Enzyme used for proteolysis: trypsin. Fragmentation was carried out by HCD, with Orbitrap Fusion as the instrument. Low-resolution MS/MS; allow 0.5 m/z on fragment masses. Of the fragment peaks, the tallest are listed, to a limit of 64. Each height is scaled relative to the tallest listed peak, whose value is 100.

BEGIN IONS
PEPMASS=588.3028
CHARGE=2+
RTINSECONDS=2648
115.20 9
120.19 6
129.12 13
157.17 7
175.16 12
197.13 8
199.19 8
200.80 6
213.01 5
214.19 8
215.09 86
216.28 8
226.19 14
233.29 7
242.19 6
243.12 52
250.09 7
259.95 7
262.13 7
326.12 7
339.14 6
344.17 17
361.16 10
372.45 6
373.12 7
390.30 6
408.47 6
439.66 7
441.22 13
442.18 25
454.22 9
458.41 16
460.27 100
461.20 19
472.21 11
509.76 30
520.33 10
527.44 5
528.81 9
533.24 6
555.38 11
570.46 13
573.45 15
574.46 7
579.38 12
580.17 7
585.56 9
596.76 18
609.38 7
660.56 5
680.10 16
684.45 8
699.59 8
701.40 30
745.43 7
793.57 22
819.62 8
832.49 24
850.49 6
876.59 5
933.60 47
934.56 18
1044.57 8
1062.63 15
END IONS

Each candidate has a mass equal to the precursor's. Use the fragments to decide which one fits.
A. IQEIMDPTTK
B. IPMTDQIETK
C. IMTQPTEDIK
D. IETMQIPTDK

D fits best.

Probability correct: 99%
Peaks accounted for: 262.13 -> y2, 460.27 -> y4, 573.45 -> y5, 701.40 -> y6, 832.49 -> y7, 933.60 -> y8, 1062.63 -> y9, 243.12 -> b2, 344.17 -> b3, 129.12 -> y1-H2O, 442.18 -> y4-H2O, 555.38 -> y5-H2O, 684.45 -> y6-NH3, 1044.57 -> y9-H2O, 326.12 -> b3-H2O, 215.09 -> a2, 579.38 -> p-H2O++, 461.20 -> y4 iso1, 574.46 -> y5 iso1, 934.56 -> y8 iso1